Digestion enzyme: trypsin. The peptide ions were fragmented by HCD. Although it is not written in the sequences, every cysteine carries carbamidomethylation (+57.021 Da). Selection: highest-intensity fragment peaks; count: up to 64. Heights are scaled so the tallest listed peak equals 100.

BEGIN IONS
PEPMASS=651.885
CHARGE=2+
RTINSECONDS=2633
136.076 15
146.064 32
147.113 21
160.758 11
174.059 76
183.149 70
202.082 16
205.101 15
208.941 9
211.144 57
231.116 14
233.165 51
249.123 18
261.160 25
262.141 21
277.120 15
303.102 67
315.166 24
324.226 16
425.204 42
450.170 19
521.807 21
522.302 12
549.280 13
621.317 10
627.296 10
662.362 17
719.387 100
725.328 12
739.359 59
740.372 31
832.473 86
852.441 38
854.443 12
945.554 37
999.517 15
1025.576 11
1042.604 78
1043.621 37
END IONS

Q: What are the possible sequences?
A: FLPLLGLCTLR, probability 99%

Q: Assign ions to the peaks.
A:
719.387  y6
832.473  y7
1042.604  y9
233.165  a2
945.554  y8
261.160  b2
521.807  y9^2
662.362  y5
324.226  int. LPL
549.280  y4
1025.576  y9-17

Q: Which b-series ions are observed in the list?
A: b2.

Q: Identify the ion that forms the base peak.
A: The signal at m/z 719.387 is annotated y6: the last 6 residues (GLCTLR), charge 1+.